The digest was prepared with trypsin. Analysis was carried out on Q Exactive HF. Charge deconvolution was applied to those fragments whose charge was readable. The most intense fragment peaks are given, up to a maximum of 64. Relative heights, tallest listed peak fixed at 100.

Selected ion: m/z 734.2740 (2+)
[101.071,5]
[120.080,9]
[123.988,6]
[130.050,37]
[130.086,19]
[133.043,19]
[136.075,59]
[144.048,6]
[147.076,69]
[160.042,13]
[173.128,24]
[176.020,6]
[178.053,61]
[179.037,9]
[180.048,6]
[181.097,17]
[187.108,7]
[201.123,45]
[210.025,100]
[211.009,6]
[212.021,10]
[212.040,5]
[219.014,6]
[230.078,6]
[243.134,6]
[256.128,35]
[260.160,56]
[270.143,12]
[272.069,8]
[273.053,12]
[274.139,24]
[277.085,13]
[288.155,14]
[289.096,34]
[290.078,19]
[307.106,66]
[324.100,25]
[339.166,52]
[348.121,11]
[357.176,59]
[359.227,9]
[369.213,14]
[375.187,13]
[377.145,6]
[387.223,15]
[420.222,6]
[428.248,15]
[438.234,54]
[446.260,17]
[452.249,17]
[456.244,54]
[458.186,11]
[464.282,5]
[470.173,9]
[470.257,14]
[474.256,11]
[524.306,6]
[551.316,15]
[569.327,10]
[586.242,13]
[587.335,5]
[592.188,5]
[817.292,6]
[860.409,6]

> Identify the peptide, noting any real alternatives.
{"M(+15.99)EAEDAATYYC(+57.02)Q": "secure, 99%"}

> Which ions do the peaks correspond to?
101.071 = imm(Q), 130.050 = y(1)-NH3, 133.043 = imm(C(cam)), 136.075 = imm(Y), 147.076 = y(1), 277.085 = b(2), 289.096 = y(2)-H2O, 290.078 = y(2)-NH3, 307.106 = y(2), 348.121 = b(3), 470.173 = y(3), 592.188 = b(5)

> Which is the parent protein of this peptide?
Anti-dectin-1 15E2 light chain (A0A097PUD0), residues 99 to 110; it is shared, with other genes numbering 13.

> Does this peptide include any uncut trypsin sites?
No.

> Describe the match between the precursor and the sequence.
Compared with the calculated m/z (734.2738), the error amounts to +0.3 ppm.

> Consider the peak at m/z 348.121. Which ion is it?
The signal at m/z 348.121 corresponds to b(3), namely the first 3 residues (MEA), charge 1+.